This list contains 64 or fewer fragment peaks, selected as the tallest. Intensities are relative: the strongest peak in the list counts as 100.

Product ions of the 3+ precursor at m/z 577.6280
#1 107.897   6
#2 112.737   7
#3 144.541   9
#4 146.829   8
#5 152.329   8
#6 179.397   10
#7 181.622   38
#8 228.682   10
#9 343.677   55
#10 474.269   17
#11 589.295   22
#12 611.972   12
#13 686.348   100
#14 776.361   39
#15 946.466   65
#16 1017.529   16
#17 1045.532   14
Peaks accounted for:
474.269,y4
589.295,y5 +D
686.348,y6 +P
343.677,y6++
776.361,b6
946.466,b8 +IG
1045.532,b9 +V
Top candidate: FDREIDIGVPDEIGR (high, 90%)
Theoretical neutral mass: 1729.8635 Da; Error: -0.8 ppm; Intensity explained: 72%; Cleavages seen: 5 of 14; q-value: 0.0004; Measured neutral mass: 1729.862 Da; Order not shown by the fragments: F1-D6, I7-G8, E12-R15

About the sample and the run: In terms of species, the sample is from Arabidopsis thaliana. The sample was digested using trypsin. MS/MS on Orbitrap Fusion, fragmentation by HCD.